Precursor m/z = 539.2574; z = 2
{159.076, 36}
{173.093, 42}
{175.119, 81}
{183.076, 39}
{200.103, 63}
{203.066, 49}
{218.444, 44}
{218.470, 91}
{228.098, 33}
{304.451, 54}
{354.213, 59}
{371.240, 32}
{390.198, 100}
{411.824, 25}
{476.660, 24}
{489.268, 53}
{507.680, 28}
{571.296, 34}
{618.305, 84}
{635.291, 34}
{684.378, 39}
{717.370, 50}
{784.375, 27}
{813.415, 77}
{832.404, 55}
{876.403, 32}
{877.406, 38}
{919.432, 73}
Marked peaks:
159.076 → b2
228.098 → b3-18
390.198 → y3
489.268 → y4
618.305 → y5
717.370 → y6
832.404 → y7
919.432 → y8
Match: GTSDVEVNEK, 0.99
Mods: none
Chemical formula: C43H72N12O20
Calculated monoisotopic mass: 1076.4986 Da
Error: +1.5 ppm
Share of listed intensity explained: 35%
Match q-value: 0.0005
Protein: 60 kDa heat shock protein, mitochondrial (HSPD1, P10809)
Residues: 408-417
Species: Homo sapiens
Neutral mass: 1076.500 Da

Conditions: Sample from Homo sapiens. The digestion used trypsin. MS used: Q Exactive HF. Processing: isotope clusters collapsed and converted to charge 1; other peaks left as measured.